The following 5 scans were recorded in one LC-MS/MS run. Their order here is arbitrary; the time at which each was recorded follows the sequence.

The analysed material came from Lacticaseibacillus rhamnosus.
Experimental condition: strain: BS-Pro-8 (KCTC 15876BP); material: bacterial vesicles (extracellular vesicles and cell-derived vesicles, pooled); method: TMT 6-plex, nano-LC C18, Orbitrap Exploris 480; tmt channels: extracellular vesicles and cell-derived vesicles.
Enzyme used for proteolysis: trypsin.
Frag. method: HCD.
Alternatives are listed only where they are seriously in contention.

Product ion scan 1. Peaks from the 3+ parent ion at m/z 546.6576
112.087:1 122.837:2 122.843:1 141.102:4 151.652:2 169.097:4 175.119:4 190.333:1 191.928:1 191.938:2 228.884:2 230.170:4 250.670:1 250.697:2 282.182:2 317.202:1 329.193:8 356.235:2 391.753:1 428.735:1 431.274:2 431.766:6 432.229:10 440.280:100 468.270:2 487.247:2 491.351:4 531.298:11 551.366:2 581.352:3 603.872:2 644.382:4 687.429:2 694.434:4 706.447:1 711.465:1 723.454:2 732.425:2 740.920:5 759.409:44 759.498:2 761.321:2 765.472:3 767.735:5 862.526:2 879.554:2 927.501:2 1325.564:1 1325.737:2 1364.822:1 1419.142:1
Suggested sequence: (+229.16)-SDVLDPALLRPGR
Est. probability: 99%
Alternative assignments: -
What each peak is:
imm. R-17 112.087
internal-PA-28 141.102
internal-PA 169.097
y1 175.119
tag ion 230.170
internal-PAL 282.182
b1 317.202
y3 329.193
y6^2 356.235
y7^2 391.753
y8-17^2 431.766
b2 432.229
y8^2 440.280
y4-17 468.270
b3 531.298
internal-PALLR 551.366
y5-17 581.352
y11^2 603.872
b4 644.382
y6-17 694.434
y6 711.465
b12^2 732.425
b5 759.409
y7-17 765.472
y8-17 862.526
y8 879.554
b7 927.501
Eluted at 100.3 min

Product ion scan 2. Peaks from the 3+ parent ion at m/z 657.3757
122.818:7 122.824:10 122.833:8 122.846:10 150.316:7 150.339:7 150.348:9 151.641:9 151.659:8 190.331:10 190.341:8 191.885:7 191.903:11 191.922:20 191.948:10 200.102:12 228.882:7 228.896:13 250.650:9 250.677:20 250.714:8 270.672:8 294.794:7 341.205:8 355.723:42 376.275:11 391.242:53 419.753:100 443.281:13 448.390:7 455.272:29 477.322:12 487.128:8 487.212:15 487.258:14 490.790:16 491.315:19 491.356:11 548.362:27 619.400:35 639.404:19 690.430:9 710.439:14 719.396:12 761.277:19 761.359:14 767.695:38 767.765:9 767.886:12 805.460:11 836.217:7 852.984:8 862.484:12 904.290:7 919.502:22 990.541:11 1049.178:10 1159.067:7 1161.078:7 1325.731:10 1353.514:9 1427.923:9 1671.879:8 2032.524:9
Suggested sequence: (+229.16)-AAAPVAAGAAAGGDAAATK(+229.16)
Est. probability: 99%
Alternative assignments: -
What each peak is:
internal-AAG 200.102
y1 376.275
b3 443.281
y2 477.322
y9-17^2 487.258
y3 548.362
y4 619.400
b5 639.404
y5 690.430
b6 710.439
y6 805.460
y7 862.484
y8 919.502
y9 990.541
Eluted at 64.7 min

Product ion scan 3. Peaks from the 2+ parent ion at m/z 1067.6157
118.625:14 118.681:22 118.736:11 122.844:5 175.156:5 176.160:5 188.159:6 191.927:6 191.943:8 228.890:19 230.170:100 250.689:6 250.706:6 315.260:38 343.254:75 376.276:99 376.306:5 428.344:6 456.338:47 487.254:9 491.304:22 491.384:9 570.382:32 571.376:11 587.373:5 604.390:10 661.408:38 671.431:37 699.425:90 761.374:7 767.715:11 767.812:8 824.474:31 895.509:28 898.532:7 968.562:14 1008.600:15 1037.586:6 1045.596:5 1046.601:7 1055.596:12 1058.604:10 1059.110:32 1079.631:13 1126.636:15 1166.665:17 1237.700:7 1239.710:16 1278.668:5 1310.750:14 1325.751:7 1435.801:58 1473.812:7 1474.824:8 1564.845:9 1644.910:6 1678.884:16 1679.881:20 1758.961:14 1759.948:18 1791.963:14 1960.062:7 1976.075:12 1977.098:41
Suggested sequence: (+229.16)-IINEPTASALAYGLDK(+229.16)
Est. probability: 99%
Alternative assignments: -
What each peak is:
tag ion 230.170
a1 315.260
b1 343.254
y1 376.276
a2 428.344
b2 456.338
y2 491.304
b3 570.382
y3 604.390
y4 661.408
a4 671.431
b4 699.425
y5 824.474
y6 895.509
b7 968.562
y7 1008.600
b8-18 1037.586
b8 1055.596
parent-18^2 1058.604
y8 1079.631
b9 1126.636
y9 1166.665
y10 1237.700
b10 1239.710
b11 1310.750
y12 1435.801
b12 1473.812
b12 isotope 1474.824
y13 1564.845
y14 1678.884
y14 isotope 1679.881
b15 1758.961
y15 1791.963
Eluted at 134.8 min

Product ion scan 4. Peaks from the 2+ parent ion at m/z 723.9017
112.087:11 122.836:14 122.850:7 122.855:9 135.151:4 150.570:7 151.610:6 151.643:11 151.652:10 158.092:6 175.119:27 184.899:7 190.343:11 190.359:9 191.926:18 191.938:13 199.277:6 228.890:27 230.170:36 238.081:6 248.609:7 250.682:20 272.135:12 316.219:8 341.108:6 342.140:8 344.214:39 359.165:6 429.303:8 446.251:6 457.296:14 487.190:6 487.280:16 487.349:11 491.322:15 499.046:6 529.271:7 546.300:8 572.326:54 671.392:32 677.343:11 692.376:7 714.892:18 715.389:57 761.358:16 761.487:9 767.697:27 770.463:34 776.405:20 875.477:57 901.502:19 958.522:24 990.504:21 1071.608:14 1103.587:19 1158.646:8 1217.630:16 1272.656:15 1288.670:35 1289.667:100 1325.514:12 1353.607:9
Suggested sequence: (+229.16)-NLDVVMGLSNR
Est. probability: 99%
Alternative assignments: -
What each peak is:
imm. R-17 112.087
y1-17 158.092
y1 175.119
tag ion 230.170
y2-17 272.135
a1 316.219
b1 344.214
y3-17 359.165
a2 429.303
b2 457.296
y5-17 529.271
y5 546.300
b3 572.326
b4 671.392
y6 677.343
parent-18^2 714.892
parent-17^2 715.389
b5 770.463
y7 776.405
y8 875.477
b6 901.502
b7 958.522
y9 990.504
b8 1071.608
y10 1103.587
b9 1158.646
Eluted at 112.5 min

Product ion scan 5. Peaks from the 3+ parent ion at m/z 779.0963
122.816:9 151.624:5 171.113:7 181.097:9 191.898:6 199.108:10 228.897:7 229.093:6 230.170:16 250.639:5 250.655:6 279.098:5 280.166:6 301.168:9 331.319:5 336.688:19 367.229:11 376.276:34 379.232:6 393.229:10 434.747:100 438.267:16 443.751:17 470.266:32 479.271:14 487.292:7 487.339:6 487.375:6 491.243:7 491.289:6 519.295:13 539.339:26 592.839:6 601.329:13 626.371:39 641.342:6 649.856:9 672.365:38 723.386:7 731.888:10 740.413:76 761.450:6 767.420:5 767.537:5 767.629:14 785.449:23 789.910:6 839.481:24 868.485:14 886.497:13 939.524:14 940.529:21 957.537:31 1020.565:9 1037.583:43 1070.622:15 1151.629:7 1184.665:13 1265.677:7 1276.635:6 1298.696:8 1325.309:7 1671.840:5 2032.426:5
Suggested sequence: (+229.16)-HAYALTAINNPTVNSYK(+229.16)
Est. probability: 99%
Alternative assignments: -
What each peak is:
internal-PT-28 171.113
internal-PT-18 181.097
internal-PT 199.108
internal-NN 229.093
tag ion 230.170
b3^2 301.168
b4^2 336.688
b1 367.229
y1 376.276
b5^2 393.229
b6-18^2 434.747
b2 438.267
b6^2 443.751
b7-18^2 470.266
b7^2 479.271
y7^2 519.295
y2 539.339
b9^2 592.839
b3 601.329
y3 626.371
b10-17^2 641.342
b10^2 649.856
b4 672.365
y4-17 723.386
y4 740.413
b5 785.449
y5 839.481
b6-18 868.485
b6 886.497
b7-18 939.524
y6 940.529
b7 957.537
y7-17 1020.565
y7 1037.583
b8 1070.622
y8 1151.629
b9 1184.665
y9 1265.677
b10 1298.696
Eluted at 91.0 min